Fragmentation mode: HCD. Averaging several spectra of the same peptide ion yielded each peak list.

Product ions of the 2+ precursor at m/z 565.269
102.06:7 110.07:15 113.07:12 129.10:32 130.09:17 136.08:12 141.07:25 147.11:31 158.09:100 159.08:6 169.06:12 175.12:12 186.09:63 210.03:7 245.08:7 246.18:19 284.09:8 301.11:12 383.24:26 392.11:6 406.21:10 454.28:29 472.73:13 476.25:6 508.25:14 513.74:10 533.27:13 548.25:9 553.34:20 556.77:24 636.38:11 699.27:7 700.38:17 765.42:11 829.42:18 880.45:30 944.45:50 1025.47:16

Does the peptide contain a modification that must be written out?
Yes. On the peptide: oxidation on M5.

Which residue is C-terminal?
That is lysine (K).

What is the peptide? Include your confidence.
NADEM(ox)VAHVK
Assignment confidence: 99%

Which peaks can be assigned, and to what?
{"158.09": "a2", "186.09": "b2", "944.45": "y8", "129.10": "y1-H2O", "147.11": "y1", "880.45": "y8-CH4SO", "454.28": "y4", "383.24": "y3", "553.34": "y5", "246.18": "y2", "829.42": "y7", "700.38": "y6", "130.09": "y1-NH3", "110.07": "immonium H", "508.25": "y9++", "472.73": "y8++", "533.27": "prec-CH4SO++", "169.06": "b2-NH3", "301.11": "b3", "765.42": "y7-CH4SO", "636.38": "y6-CH4SO", "406.21": "y7-H2O++", "284.09": "b3-NH3", "102.06": "immonium E", "245.08": "int(DE)", "476.25": "y9-CH4SO++", "392.11": "int(DEM(ox))"}

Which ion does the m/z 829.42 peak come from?
For m/z 829.42, the assignment is y7: the last 7 residues (EMVAHVK), charge 1+.